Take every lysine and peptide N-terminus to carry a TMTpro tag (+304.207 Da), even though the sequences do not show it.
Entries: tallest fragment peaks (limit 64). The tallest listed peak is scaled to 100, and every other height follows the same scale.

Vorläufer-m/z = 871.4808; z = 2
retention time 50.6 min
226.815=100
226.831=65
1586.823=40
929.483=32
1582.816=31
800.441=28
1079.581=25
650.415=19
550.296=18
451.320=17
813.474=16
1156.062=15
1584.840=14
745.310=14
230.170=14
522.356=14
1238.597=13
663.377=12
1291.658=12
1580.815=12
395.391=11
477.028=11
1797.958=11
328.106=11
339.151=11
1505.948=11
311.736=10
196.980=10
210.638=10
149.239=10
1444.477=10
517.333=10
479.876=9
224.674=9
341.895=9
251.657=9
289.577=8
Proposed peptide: MNIHEYQAK
Confidence: 0.50
Not ruled out: MNLHEYQAK (0.50)
I/L variants: identical fragment masses.
Annotation (top candidate): 451.320 = y1 | 522.356 = y2 | 550.296 = b2 | 650.415 = y3 | 663.377 = b3 | 800.441 = b4 | 813.474 = y4 | 929.483 = b5 | 1079.581 = y6

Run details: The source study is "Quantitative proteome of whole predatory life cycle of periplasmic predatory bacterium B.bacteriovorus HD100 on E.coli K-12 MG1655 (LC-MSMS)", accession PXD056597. Source organism: Bdellovibrio bacteriovorus HD100. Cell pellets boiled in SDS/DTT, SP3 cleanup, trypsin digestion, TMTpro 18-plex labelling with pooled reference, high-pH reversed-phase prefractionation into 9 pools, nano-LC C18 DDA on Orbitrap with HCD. Sample conditions: strain: HD100 and K-12 MG1655; material: cell pellet; genotype: wild type; medium: Ca/HEPES buffer. The peptides come from proteins digested with trypsin. Instrument of acquisition: Orbitrap Fusion Lumos.